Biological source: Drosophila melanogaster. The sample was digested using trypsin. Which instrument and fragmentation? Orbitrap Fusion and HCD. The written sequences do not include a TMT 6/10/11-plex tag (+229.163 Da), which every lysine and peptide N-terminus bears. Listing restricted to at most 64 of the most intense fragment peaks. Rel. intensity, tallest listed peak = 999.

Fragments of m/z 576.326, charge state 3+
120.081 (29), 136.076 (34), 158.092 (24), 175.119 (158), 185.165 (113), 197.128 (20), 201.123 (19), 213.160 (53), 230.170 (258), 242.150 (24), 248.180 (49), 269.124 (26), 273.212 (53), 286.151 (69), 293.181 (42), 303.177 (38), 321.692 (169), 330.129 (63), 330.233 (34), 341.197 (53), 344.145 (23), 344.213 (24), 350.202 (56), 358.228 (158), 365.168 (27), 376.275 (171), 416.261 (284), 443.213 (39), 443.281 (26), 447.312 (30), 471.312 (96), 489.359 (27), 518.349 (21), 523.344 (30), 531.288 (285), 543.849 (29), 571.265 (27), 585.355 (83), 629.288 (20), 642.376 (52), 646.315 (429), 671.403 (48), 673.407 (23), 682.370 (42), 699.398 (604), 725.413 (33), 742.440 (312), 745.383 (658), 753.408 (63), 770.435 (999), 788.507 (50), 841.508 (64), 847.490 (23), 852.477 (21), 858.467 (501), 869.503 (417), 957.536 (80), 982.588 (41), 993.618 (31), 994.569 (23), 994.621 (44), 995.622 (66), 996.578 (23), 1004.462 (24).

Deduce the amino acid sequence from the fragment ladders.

Taking the precursor at m/z 576.326 with its charge of 3+, we get a neutral mass of 1725.956 Da.

For the y series, read from the C-terminus and start from water plus a proton (19.018):
y1 175.119: +156.101 = R
y2 303.177: +128.058 = Q
y3 416.261: +113.084 = L/I
y4 531.288: +115.027 = D
y5 646.315: +115.027 = D
y6 745.383: +99.068 = V
y7 858.467: +113.084 = L/I
y8 957.536: +99.069 = V
Delta (MH+ - last y): 769.43 = an unread stretch

b ions: N-terminus first, starting mass one proton (1.007):
b1 358.228: +357.221 = Q with the terminal +229.16
b2 471.312: +113.084 = L/I
b3 585.355: +114.043 = N
b4 642.376: +57.021 = G
b5 699.398: +57.022 = G
b6 770.435: +71.037 = A
b7 869.503: +99.068 = V
b8 982.588: +113.085 = L/I

The peptide QLNGGAVIVDDLQR is the match, with a theoretical mass of 1725.958 Da. The ladders do not distinguish L from I.

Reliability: high, 99%
Peak labels:
ion	m/z
b6	770.435
y6	745.383
b5	699.398
y7	858.467
y5	646.315
b7	869.503
a6	742.440
y4	531.288
y3	416.261
cleaved tag	230.170
b1	358.228
y1	175.119
int VI-CO	185.165
b2	471.312
b3	585.355
y8	957.536
y2-NH3	286.151
a7	841.508
int VDD	330.129
b6-NH3	753.408
int VI	213.160
b4	642.376
a5	671.403
b5-NH3	682.370
b8	982.588
int IVDD	443.213
y2	303.177
a1	330.233
y1-NH3	158.092
int LQ	242.150
int DDL	344.145
b7-NH3	852.477
y5-NH3	629.288